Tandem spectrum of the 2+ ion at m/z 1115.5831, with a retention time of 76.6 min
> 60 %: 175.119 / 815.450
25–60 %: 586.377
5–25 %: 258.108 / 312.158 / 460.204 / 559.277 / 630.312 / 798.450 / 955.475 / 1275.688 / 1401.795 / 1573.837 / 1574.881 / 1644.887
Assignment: IAGEVSSPVDVVFDGGDAALRR
Estimated confidence: weak, 60%
Other contenders: something unlisted (weak, 40%)
Observed mass: 2229.152 Da
Annotation: 175.12 = y1+, 586.38 = y5+, 815.45 = y8+, 1275.69 = y12+, 955.48 = b10+, 258.11 = AGE internal, 312.16 = PVD internal

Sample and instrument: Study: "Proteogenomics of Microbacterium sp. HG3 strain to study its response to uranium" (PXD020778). Species: Microbacterium sp. The sample: strain: HG3. The proteins had been digested by trypsin. The mass spectrometer used for acquisition was Q Exactive HF.